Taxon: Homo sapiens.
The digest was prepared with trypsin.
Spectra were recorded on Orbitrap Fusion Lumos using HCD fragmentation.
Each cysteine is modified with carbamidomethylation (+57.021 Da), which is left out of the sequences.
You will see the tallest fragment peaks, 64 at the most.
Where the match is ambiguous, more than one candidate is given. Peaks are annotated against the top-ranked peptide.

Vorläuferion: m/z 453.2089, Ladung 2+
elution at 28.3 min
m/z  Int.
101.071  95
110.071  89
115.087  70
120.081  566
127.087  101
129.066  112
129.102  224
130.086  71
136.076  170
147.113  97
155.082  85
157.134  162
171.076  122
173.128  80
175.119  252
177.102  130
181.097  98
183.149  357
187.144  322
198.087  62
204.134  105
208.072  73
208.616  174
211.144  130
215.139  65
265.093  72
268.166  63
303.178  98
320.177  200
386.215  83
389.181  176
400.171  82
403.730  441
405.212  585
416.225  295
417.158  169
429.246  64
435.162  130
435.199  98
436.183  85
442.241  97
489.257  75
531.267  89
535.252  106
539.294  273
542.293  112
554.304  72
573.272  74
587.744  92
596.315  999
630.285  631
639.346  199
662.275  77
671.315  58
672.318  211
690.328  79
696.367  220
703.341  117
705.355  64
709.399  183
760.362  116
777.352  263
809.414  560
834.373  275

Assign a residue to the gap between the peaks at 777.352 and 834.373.
With a residue mass of 57.021, glycine (G) matches the gap of 57.021.

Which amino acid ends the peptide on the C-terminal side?
That is glutamate (E).

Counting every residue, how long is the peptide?
The peptide is 9 residues long.

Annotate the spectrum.
417.16: y4, 630.29: y6 +GR, 777.35: y7 +F, 389.18: y7(2+), 834.37: y8 +G, 129.07: b2 +AG, 489.26: b5 +FGR, 101.07: a2, 120.08: immonium F

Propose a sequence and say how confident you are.
* AGFGRPDGE [0.98]